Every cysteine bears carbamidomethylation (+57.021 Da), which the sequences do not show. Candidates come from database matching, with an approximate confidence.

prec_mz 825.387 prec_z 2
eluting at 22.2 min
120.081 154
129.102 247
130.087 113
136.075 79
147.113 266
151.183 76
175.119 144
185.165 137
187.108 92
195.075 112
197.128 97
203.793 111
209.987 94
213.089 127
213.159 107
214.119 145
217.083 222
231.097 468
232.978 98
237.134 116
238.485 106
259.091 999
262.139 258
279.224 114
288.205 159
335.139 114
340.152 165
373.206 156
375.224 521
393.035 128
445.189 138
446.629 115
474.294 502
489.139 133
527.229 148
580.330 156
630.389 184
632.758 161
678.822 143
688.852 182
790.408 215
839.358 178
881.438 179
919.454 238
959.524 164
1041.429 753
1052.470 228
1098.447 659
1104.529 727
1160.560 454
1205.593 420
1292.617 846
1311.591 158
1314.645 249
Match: EEVSTGQECGVVLDK
Estimated probability: 0.99
Other possibilities: nothing close
Modifications: only the fixed ones | Bond coverage: 11 of 14 | From protein: Alanine--tRNA ligase, cytoplasmic (AARS1, P49588) | Protein's organism: Homo sapiens | Observed mass: 1648.759 Da
Marked peaks:
m/z 129.102: y1-H2O
m/z 130.087: y1-NH3
m/z 147.113: y1
m/z 185.165: internal VL-CO
m/z 187.108: internal VS
m/z 213.159: internal VL
m/z 231.097: a2
m/z 259.091: b2
m/z 262.139: y2
m/z 340.152: b3-H2O
m/z 375.224: y3
m/z 445.189: b4
m/z 474.294: y4
m/z 630.389: y6
m/z 790.408: y7
m/z 919.454: y8
m/z 1104.529: y10
m/z 1205.593: y11
m/z 1292.617: y12

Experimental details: Derived from Homo sapiens. Sample conditions: run type: fraction series; strain: Hep3B; material: cells; health: hepatocellular carcinoma; method: Q Exactive, data-dependent LC-MS/MS; fraction: fraction 15. Fragment ions were generated by HCD.